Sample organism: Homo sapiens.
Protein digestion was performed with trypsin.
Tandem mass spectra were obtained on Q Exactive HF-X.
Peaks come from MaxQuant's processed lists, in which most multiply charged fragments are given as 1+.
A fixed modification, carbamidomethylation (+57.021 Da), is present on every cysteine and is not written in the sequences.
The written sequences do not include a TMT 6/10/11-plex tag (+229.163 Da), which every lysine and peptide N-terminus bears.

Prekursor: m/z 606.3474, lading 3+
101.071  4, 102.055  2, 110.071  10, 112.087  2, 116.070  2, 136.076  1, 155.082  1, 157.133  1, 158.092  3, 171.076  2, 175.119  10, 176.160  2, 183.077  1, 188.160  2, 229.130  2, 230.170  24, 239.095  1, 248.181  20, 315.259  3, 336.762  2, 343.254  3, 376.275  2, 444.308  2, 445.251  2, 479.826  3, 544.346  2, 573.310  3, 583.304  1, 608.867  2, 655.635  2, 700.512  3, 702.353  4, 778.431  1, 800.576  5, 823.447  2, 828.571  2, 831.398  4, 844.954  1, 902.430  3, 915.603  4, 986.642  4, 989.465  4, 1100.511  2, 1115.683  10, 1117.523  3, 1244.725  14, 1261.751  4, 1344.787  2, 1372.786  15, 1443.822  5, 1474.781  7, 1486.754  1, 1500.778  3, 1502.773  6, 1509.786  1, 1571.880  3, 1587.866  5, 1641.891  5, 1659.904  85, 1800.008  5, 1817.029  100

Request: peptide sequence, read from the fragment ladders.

The neutral mass calculated from the precursor m/z 606.3474 and charge 3+ is 1816.020 Da.

y ladder, read from the C-terminal end, beginning with water plus a proton (19.018):
y1 175.119: +156.101 = R
y? 445.251: +270.132 = a gap that may be N + R (this step gives no order)
y? 573.310: +128.059 = Q
y? 702.353: +129.043 = E
y? 831.398: +129.045 = E
y? 902.430: +71.032 = A
y? 989.465: +87.035 = S
y? 1117.523: +128.058 = Q
y? 1474.781: +357.258 = K(+229.16)
From the end of the y ladder to the whole peptide (MH+): 342.25 = L/I with the terminal +229.16

Take a proton (1.007) as the start and read the b series from the N-terminus:
b1 343.254: +342.247 = L/I with the terminal +229.16
b2 700.512: +357.258 = K(+229.16)
b3 828.571: +128.059 = Q
b4 915.603: +87.032 = S
b5 986.642: +71.039 = A
b6 1115.683: +129.041 = E
b7 1244.725: +129.042 = E
b8 1372.786: +128.061 = Q
b9 1443.822: +71.036 = A
b10 1571.880: +128.058 = Q
Going from the last b ion to the whole peptide (MH+ minus water): 227.14 = a gap that may be A + R, or L/I + N, or Q + V (this step gives no order)

Joining the ladders at b 1571.880 and y 175.119: 71.04 = A

The match is the peptide LKQSAEEQAQAR. Its calculated mass is 1816.021 Da. Note that the steps do not separate L from I.

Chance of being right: 99%
Fragment ions: immonium Q (101.071), immonium E (102.055), immonium R-NH3 (112.087), y1-NH3 (158.092), y1 (175.119), y2-NH3 (229.130), whole tag (230.170), a1 (315.259), b1 (343.254), y4 (445.251), y5 (573.310), b2 (700.512), y6 (702.353), a3 (800.576), b3 (828.571), y7 (831.398), y8 (902.430), b4 (915.603), b5 (986.642), y9 (989.465), b6 (1115.683), y10 (1117.523), b7 (1244.725), a8 (1344.787), b8 (1372.786), b9 (1443.822), y11 (1474.781), b10 (1571.880), prec (1817.029)